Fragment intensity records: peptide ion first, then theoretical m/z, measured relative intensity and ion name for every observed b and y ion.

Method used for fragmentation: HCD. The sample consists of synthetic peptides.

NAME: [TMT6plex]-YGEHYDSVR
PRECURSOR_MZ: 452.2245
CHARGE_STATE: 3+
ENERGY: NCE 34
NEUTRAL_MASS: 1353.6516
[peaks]
175.1190[18] (y1)
274.1874[3] (y2)
358.6819[38] (b4(2+))
361.2194[41] (y3)
388.6879[15] (y6(2+))
393.2336[5] (b1)
440.2136[3] (b5(2+))
450.2550[18] (b2)
476.2463[52] (y4)
481.7200[3] (y8(2+))
497.7270[11] (b6(2+))
541.2430[5] (b7(2+))
579.2976[100] (b3)
639.3097[58] (y5)
716.3565[12] (b4)
776.3686[3] (y6)
962.4326[2] (y8)
$$$$

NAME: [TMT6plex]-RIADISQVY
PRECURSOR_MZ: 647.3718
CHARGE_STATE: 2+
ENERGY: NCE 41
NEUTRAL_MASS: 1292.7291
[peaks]
182.0812[14] (y1)
281.1496[4] (y2)
343.2133[100] (b4(2+))
386.2713[7] (b1)
399.7554[8] (b5(2+))
443.2714[19] (b6(2+))
507.3007[24] (b7(2+))
570.3925[4] (b3)
685.4194[55] (b4)
798.5035[8] (b5)
885.5355[24] (b6)
1013.5941[20] (b7)
$$$$

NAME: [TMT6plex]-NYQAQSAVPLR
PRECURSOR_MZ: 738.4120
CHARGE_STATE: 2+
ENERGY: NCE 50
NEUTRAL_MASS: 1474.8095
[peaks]
175.1190[100] (y1)
288.2030[5] (y2)
344.2131[97] (b1)
385.2558[34] (y3)
484.3242[7] (y4)
507.2765[53] (b2)
555.3613[5] (y5)
635.3350[72] (b3)
642.3933[3] (y6)
706.3721[34] (b4)
834.4307[15] (b5)
921.4628[8] (b6)
$$$$

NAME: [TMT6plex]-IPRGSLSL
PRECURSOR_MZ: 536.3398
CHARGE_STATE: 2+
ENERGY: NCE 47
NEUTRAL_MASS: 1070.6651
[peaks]
132.1019[20] (y1)
219.1339[26] (y2)
327.2184[11] (b4(2+))
343.2543[100] (b1)
370.7345[8] (b5(2+))
427.2765[4] (b6(2+))
440.3070[2] (b2)
470.7925[7] (b7(2+))
476.2715[8] (y5)
632.3726[2] (y6)
653.4296[1] (b4)
729.4254[25] (y7)
740.4617[2] (b5)
$$$$

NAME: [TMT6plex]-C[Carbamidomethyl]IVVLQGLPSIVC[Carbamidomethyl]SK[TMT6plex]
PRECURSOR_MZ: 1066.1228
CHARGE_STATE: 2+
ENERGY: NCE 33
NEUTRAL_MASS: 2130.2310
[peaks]
376.2757[20] (y1)
390.2009[40] (b1)
463.3078[17] (y2)
503.2849[48] (b2)
602.3533[82] (b3)
623.3384[34] (y3)
701.4218[88] (b4)
722.4068[24] (y4)
814.5058[47] (b5)
835.4909[6] (y5)
922.5229[4] (y6)
942.5644[34] (b6)
999.5859[31] (b7)
1019.5757[100] (y7)
1112.6699[38] (b8)
1132.6598[7] (y8)
1189.6812[31] (y9)
1296.7548[1] (b10)
1317.7397[17] (y10)
1409.8387[1] (b11)
1430.8239[17] (y11)
1508.9072[2] (b12)
1529.8922[10] (y12)
1628.9607[5] (y13)
$$$$

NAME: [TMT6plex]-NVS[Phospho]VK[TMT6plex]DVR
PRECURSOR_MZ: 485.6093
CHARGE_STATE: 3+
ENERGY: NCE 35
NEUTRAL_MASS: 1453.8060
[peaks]
175.1190[11] (y1)
274.1874[100] (y2)
344.2131[3] (b1)
423.2740[2] (y5(2+))
443.2816[2] (b2)
591.3202[8] (b6(2+))
$$$$

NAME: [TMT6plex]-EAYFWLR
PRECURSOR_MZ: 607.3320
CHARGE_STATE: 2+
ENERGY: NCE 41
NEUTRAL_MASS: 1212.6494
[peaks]
175.1190[89] (y1)
288.2030[8] (y2)
359.2128[31] (b1)
430.2499[49] (b2)
474.2823[7] (y3)
593.3132[100] (b3)
621.3508[7] (y4)
740.3817[78] (b4)
784.4141[6] (y5)
855.4512[28] (y6)
926.4610[11] (b5)
$$$$